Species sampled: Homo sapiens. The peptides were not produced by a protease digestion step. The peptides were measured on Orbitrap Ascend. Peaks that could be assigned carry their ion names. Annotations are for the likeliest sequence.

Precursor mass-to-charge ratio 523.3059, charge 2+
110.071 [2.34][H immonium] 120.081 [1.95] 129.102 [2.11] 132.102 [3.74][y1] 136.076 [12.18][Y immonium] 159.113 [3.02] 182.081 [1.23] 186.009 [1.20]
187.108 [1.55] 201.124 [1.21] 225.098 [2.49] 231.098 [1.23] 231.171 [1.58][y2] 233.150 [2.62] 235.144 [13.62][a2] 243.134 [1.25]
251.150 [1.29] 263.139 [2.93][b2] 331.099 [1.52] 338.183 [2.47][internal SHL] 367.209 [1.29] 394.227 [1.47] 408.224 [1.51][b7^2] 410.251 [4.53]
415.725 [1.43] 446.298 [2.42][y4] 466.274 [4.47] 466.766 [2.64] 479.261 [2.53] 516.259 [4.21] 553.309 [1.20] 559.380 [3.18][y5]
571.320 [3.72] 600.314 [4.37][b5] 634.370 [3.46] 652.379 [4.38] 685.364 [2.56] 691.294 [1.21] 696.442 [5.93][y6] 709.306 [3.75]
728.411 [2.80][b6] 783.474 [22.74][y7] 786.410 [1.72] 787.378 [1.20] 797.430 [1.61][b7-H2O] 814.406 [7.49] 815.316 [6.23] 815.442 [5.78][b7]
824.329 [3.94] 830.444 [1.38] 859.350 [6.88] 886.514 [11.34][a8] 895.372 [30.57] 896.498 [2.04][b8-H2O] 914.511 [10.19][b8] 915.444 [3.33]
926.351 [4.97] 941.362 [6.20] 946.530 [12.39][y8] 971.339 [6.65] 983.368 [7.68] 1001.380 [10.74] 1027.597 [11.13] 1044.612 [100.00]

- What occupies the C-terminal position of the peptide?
  The residue is leucine or isoleucine (L/I).

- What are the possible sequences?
  VYSHLKSVL
ID confidence: 99%